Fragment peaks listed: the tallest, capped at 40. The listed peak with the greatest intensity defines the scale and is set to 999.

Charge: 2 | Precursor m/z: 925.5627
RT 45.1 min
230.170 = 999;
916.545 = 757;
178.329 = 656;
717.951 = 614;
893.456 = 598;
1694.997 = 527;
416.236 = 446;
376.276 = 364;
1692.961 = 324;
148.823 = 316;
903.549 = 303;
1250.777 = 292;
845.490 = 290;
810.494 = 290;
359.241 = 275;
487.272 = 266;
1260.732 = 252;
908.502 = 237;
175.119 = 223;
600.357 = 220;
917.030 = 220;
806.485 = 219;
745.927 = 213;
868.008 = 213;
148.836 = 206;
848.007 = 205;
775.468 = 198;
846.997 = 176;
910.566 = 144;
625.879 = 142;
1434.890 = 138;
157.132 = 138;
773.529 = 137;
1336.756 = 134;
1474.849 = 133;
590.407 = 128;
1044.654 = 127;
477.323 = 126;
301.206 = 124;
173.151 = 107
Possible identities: {"(+229.16)-ADAISK(+229.16)SELTK(+229.16)": 0.99}
Calculated mass: 1849.1129 Da | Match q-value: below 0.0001 | Species: Homo sapiens | Neutral mass: 1849.111 Da | Order taken from the database: S5-K6, S7-E8
Marked peaks: 376.276 (y1) | 477.323 (y2) | 590.407 (y3) | 806.485 (y5) | 1250.777 (y7) | 1434.890 (y9) | 717.951 (y9^2) | 775.468 (y10^2) | 301.206 (b1) | 416.236 (b2) | 487.272 (b3) | 600.357 (b4) | 1044.654 (b6) | 1260.732 (b8) | 1474.849 (b10) | 916.545 (parent-18^2) | 230.170 (tag ion)

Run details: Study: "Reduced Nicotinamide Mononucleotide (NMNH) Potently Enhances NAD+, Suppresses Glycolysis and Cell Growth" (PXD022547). organism=Homo sapiens. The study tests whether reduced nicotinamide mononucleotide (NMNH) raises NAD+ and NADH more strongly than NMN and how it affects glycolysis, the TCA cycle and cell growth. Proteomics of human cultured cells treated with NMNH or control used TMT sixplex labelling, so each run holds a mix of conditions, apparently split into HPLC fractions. The protease used was trypsin. The peptide ions were fragmented by HCD; the mass spectrometer was Orbitrap Fusion Lumos.